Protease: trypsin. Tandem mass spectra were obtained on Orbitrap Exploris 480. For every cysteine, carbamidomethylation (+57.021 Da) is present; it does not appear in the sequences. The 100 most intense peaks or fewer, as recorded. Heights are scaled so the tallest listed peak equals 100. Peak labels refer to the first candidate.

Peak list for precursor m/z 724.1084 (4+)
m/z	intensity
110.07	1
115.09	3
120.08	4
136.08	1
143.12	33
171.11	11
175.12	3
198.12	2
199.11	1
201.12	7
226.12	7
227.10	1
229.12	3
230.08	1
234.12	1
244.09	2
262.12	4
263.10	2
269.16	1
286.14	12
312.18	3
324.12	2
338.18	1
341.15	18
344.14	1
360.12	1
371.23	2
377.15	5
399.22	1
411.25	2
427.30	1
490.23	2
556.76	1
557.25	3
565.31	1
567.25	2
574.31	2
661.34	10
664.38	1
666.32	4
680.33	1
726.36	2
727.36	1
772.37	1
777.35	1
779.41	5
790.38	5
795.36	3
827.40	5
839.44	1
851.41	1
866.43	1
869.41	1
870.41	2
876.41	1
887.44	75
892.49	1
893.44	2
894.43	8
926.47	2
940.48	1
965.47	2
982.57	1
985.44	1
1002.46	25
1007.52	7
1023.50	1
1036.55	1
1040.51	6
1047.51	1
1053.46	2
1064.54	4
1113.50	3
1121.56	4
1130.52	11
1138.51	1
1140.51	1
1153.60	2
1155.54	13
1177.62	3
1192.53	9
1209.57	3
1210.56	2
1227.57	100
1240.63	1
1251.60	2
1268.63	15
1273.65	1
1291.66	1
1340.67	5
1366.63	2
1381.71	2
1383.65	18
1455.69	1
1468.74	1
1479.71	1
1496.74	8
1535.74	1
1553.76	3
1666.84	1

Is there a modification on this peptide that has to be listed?
The answer is no.

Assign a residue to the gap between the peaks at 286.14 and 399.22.
Gap: 113.08 | Match: leucine or isoleucine (L/I) | Residue mass: 113.08

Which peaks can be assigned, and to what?
110.07 imm H | 120.08 imm F | 136.08 imm Y | 143.12 a2 | 171.11 b2 | 175.12 y1 | 198.12 internal-PQ-CO | 199.11 internal-PE-CO | 201.12 internal-VT | 226.12 internal-PQ | 227.10 internal-PE | 229.12 internal-LD | 230.08 internal-DN | 234.12 internal-NF-CO | 244.09 internal-QD | 262.12 internal-NF | 263.10 internal-FD | 286.14 b3 | 312.18 y2 | 338.18 internal-VTH | 341.15 internal-PQD | 344.14 internal-DID | 371.23 a4 | 377.15 internal-NFD | 399.22 b4 | 411.25 y3 | 490.23 internal-INFD | 556.76 y9-H2O^2+ | 557.25 y9-NH3^2+ | 574.31 y4 | 661.34 y5 | 772.37 y6-H2O | 790.38 y6 | 870.41 y7-NH3 | 887.44 y7 | 965.47 b9 | 985.44 y8-NH3 | 1002.46 y8 | 1036.55 a10 | 1047.51 b10-NH3 | 1064.54 b10 | 1113.50 y9-NH3 | 1130.52 y9 | 1177.62 b11 | 1209.57 y10-H2O | 1227.57 y10 | 1273.65 b12-H2O | 1291.66 b12 | 1340.67 y11 | 1455.69 y12 | 1535.74 b14-H2O | 1553.76 b14 | 1666.84 b15

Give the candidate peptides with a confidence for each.
GLDIDNVTHVINFDIPQDPESYVHR, very strong, 99%

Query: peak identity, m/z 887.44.
The signal at m/z 887.44 corresponds to y7, namely the last 7 residues (PESYVHR), charge 1+.